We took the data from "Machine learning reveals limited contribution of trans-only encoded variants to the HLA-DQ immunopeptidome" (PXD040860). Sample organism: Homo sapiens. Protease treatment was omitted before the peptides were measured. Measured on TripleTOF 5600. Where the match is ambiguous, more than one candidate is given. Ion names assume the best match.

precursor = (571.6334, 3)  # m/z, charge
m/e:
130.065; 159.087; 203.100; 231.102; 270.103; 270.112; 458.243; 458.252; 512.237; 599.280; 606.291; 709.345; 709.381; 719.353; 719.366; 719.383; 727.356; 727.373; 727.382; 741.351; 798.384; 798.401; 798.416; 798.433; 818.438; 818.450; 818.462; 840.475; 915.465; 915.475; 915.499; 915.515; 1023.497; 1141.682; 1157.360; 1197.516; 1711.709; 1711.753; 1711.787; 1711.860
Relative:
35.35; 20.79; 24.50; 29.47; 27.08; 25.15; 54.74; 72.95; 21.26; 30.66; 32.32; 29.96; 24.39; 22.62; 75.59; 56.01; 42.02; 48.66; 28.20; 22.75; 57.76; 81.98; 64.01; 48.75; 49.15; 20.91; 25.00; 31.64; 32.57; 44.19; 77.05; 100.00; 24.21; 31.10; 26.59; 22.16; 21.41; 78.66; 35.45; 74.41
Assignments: 606.291 y6, 719.366 y7, 818.438 y8, 915.499 y9, 458.252 y9^2, 727.356 b7, 798.401 b8, 709.345 b7-18, 270.112 int. PGD, 512.237 int. PGDLE
First choice: KPGDLESAPVLRTSGEG
Confidence in the match: 90%
Mods: none
Chemical formula: C72H121N21O27
Cleavages seen: 5 of 16
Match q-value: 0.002
Source protein: Cation-independent mannose-6-phosphate receptor (IGF2R, P11717)
Protein's organism: Homo sapiens
Measured neutral mass: 1711.878 Da